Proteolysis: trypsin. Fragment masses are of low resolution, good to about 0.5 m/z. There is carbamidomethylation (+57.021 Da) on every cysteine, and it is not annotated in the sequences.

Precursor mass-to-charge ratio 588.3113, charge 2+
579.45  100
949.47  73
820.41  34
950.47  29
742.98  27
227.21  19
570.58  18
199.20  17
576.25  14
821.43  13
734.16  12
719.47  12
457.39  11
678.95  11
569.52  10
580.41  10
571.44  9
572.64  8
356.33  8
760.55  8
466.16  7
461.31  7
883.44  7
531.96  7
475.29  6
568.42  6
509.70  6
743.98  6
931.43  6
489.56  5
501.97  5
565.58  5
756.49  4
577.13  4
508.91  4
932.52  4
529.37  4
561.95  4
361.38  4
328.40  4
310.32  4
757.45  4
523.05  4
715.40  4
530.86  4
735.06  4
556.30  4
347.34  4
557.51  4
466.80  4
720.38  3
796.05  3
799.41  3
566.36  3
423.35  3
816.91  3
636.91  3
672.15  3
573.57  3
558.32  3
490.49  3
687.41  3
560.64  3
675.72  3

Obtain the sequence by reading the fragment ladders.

Precursor neutral mass is 1174.608 Da (m/z 588.3113, charge state 2+).

Starting from water plus a proton (19.018), the y series reads from the C-terminus:
y 347.34: +328.32 = a stretch that the mass alone does not identify
y 461.31: +113.97 = N
y 719.47: +258.16 = maybe E + E
y 820.41: +100.94 = T
y 949.47: +129.06 = E
Delta (MH+ - last y): 226.15 = a mass that would fit E + P, or L/I + L/I

b series read N-terminus first; origin at a proton (1.007):
b2 227.21: +226.20 = a mass that would fit E + P, or L/I + L/I
b3 356.33: +129.12 = E
b4 457.39: +101.06 = T
b6 715.40: +258.01 = maybe E + E

Result: [226.20 Da]ET[258.01 Da]N[328.32 Da], incomplete where a mass is shown.

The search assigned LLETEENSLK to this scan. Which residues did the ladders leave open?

Gap 226.20 -> LL (226.168)
Gap 258.01 -> EE (258.085)
Gap 328.32 -> SLK (328.211)
The peptide's calculated mass is 1174.608 Da.

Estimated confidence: 99%
What each peak is: y3 347.34, y4 461.31, y6 719.47, y7 820.41, y8 949.47, y8^2 475.29, b2 227.21, b3 356.33, b4 457.39, b6 715.40, y8-18 931.43, b5-18 568.42, a2 199.20, a6 687.41, precursor-18^2 579.45, y6 M+1 720.38, y7 M+1 821.43, y8 M+1 950.47